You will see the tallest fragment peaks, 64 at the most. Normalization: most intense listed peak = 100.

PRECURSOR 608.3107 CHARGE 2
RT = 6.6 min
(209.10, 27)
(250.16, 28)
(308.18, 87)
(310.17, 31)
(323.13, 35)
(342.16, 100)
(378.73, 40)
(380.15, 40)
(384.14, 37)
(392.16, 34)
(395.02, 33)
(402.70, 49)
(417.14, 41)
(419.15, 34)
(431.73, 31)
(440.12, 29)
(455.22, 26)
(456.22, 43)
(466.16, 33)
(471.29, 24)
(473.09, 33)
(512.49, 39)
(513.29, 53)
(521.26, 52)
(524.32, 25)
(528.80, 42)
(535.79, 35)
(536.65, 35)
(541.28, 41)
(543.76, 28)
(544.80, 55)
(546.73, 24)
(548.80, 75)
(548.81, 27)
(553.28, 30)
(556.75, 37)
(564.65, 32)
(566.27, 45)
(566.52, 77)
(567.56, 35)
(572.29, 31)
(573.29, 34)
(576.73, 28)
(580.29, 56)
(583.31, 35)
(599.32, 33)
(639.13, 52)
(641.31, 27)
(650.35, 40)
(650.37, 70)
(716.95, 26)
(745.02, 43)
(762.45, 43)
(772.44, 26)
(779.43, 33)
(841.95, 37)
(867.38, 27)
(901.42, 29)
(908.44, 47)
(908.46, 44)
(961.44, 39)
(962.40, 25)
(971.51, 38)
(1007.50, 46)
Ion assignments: 566.27 = y6 | 908.44 = y8 +WR | 1007.50 = y9 +V | 209.10 = b2 +AH | 308.18 = b3 +V | 650.35 = b5 +WR
Proposed peptide: AHVWRPGAGHQ (85%)
PTMs: none
Molecular formula: C54H78N20O13
Theoretical neutral mass: 1214.6057 Da
Backbone bonds with an ion: 3 of 10
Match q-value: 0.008
Protein: Synaptopodin 2-like protein (Synpo2l, Q8BWB1)
Location: 965-975
Protein's organism: Mus musculus
Stretches of unproven order: A1-H2, W4-R5, P6-Q11

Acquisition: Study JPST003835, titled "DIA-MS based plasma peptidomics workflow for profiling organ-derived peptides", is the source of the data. The origin of the sample is Mus musculus. The sample: material: muscle; extract: endogenous peptide extract. Protease: none. For these measurements the instrument was timsTOF HT.